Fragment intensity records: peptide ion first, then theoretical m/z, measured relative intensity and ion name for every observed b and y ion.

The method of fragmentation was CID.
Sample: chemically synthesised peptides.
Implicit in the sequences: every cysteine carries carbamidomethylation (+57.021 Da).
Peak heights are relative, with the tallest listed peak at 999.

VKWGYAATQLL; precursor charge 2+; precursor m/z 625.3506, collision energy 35
mz:228.17 int:268 = b2
mz:245.19 int:161 = y2
mz:373.24 int:89 = y3
mz:414.25 int:178 = b3
mz:439.23 int:36 = b8²⁺
mz:471.27 int:125 = b4
mz:474.29 int:214 = y4
mz:503.26 int:143 = b9²⁺
mz:545.33 int:214 = y5
mz:559.80 int:589 = b10²⁺
mz:575.82 int:464 = y10²⁺
mz:616.37 int:731 = y6
mz:634.33 int:178 = b5
mz:705.37 int:339 = b6
mz:776.41 int:642 = b7
mz:779.43 int:125 = y7
mz:836.45 int:71 = y8
mz:877.46 int:285 = b8
mz:1005.52 int:624 = b9
mz:1022.53 int:999 = y9
mz:1118.60 int:89 = b10
mz:1150.63 int:36 = y10

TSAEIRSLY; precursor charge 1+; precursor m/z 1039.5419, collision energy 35
mz:389.17 int:50 = b4
mz:502.25 int:30 = b5
mz:538.30 int:40 = y4
mz:651.38 int:999 = y5
mz:658.35 int:250 = b6
mz:745.38 int:120 = b7
mz:780.43 int:20 = y6
mz:851.46 int:90 = y7
mz:858.47 int:280 = b8
mz:938.49 int:30 = y8

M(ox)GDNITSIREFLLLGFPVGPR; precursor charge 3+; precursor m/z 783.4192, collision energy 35
mz:329.19 int:20 = y3
mz:428.26 int:20 = y4
mz:434.13 int:10 = b4
mz:478.29 int:10 = y9²⁺
mz:525.31 int:250 = y5
mz:547.22 int:40 = b5
mz:567.27 int:20 = b10²⁺
mz:640.80 int:90 = b11²⁺
mz:648.27 int:30 = b6
mz:672.38 int:270 = y6
mz:697.34 int:250 = b12²⁺
mz:729.40 int:999 = y7
mz:735.30 int:20 = b7
mz:750.94 int:60 = y13²⁺
mz:753.88 int:639 = b13²⁺
mz:807.48 int:30 = y14²⁺
mz:810.43 int:609 = b14²⁺
mz:838.94 int:410 = b15²⁺
mz:842.49 int:220 = y8
mz:848.38 int:20 = b8
mz:851.00 int:60 = y15²⁺
mz:901.52 int:100 = y16²⁺
mz:912.47 int:280 = b16²⁺
mz:955.57 int:150 = y9
mz:958.06 int:40 = y17²⁺
mz:961.00 int:50 = b17²⁺
mz:1004.48 int:10 = b9
mz:1010.53 int:70 = b18²⁺
mz:1015.08 int:20 = y18²⁺
mz:1039.04 int:40 = b19²⁺
mz:1068.66 int:50 = y10
mz:1072.60 int:20 = y19²⁺
mz:1087.57 int:20 = b20²⁺
mz:1101.11 int:30 = y20²⁺
mz:1133.53 int:10 = b10
mz:1393.68 int:10 = b12

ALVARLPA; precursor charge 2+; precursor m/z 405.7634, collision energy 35
mz:185.13 int:410 = b2
mz:187.11 int:123 = y2
mz:284.20 int:233 = b3
mz:300.19 int:55 = y3
mz:312.71 int:575 = b6²⁺
mz:313.70 int:315 = y6²⁺
mz:355.23 int:55 = b4
mz:361.24 int:123 = b7²⁺
mz:370.24 int:96 = y7²⁺
mz:456.29 int:68 = y4
mz:511.34 int:41 = b5
mz:527.33 int:506 = y5
mz:624.42 int:192 = b6
mz:626.40 int:999 = y6